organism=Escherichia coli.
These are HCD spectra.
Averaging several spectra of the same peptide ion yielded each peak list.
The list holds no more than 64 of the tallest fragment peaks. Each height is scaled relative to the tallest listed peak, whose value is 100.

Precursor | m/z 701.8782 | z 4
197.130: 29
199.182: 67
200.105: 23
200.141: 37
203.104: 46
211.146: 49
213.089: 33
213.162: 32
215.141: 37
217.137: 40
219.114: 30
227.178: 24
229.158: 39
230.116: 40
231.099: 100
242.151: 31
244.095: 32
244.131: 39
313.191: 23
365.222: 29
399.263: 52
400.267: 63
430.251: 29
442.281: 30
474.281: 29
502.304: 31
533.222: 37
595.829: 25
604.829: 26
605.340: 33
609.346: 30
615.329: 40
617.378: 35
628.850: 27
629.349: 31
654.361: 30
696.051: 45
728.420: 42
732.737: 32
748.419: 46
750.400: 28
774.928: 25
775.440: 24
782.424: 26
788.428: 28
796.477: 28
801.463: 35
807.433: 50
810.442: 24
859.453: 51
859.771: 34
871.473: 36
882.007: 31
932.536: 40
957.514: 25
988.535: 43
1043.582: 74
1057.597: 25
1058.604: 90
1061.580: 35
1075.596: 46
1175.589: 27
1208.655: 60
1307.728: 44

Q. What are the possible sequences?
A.
1. KAMVQGITQNNAQIVFEALMSNLRK (0.99)

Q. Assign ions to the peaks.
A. {"617.378": "y(5)", "748.419": "y(6)", "932.536": "y(8)", "1061.580": "y(9)", "1208.655": "y(10)", "604.829": "y(10)²⁺", "1307.728": "y(11)", "654.361": "y(11)²⁺", "474.281": "y(12)³⁺", "774.928": "y(13)²⁺", "810.442": "y(14)²⁺", "988.535": "y(17)²⁺", "200.141": "b(2)", "430.251": "b(4)", "615.329": "b(6)", "728.420": "b(7)", "957.514": "b(9)", "399.263": "y(3)-NH3", "1043.582": "y(9)-H2O", "595.829": "y(10)-H2O²⁺", "801.463": "y(14)-H2O²⁺", "313.191": "int. AQI", "605.340": "y(10)²⁺ 13C", "775.440": "y(13)²⁺ 13C"}

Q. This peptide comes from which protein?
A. Periplasmic chaperone PpiD (ppiD, P0ADY1), residues 586 to 610.